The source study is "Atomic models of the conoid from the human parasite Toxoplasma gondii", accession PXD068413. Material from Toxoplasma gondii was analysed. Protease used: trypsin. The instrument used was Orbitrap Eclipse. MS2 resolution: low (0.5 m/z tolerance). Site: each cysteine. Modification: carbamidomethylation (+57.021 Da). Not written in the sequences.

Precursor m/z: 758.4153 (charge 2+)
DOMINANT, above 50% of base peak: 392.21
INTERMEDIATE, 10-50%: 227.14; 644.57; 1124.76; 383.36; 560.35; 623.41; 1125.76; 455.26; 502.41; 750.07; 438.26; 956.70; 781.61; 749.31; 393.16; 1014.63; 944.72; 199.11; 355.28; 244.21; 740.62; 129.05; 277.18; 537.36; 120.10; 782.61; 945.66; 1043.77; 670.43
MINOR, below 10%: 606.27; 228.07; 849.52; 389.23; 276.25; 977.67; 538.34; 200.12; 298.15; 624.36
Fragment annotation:
392.21,y_3 +PEF
560.35,y_5 +PA
1014.63,y_9
276.25,b_2 +FK
389.23,b_3 +L
502.41,b_4 +L
956.70,b_8
1124.76,b_10 +PA
277.18,y_2-H2O
670.43,y_6-H2O
749.31,p-H2O++
393.16,y_3 isotope
1125.76,b_10 isotope
First choice: FKLLPTQQPAPEF, probability 0.90
Chemical formula: C73H110N16O19
Monoisotopic mass: 1514.8133 Da
Mass error: +1.8 ppm
Backbone bonds with an ion: 5 of 12
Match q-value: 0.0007
Protein: Nucleolar protein 10 (TGME49_278270, A0A125YM52)
Protein positions: 52-64
Observed mass: 1514.816 Da